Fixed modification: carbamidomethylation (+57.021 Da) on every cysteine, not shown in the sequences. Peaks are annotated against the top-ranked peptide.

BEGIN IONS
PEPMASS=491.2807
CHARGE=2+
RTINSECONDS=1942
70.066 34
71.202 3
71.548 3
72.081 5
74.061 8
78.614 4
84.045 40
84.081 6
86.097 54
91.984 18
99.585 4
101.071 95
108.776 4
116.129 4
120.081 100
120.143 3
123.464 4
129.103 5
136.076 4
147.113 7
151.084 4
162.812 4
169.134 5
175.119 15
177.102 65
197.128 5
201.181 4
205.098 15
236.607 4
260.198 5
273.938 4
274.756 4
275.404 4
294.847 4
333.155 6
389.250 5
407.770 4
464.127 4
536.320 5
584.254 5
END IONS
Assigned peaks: y1+ +R 175.119 | y3+ +IT 389.250 | y4+ +F 536.320 | b2+ +GF 205.098 | b3+ +Q 333.155 | a2+ 177.102 | immonium T 74.061 | immonium Q-NH3 84.045 | immonium L/I 86.097 | immonium Q 101.071 | immonium F 120.081
Peptide call: GFQLFITR, 95%
Modified residues: none; Elemental formula: C47H72N12O11; Mass error: +2.5 ppm; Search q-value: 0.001; Source protein: Transcription termination/antitermination protein NusA (nusA, A0A191W1R1); Species: Vibrio anguillarum; Precursor neutral mass: 980.547 Da

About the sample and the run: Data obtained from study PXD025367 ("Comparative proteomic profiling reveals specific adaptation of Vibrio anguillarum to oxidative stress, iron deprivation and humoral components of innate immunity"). Source species: Vibrio anguillarum. The enzyme used for digestion was trypsin. MS2 spectra: HCD, acquired on Q Exactive.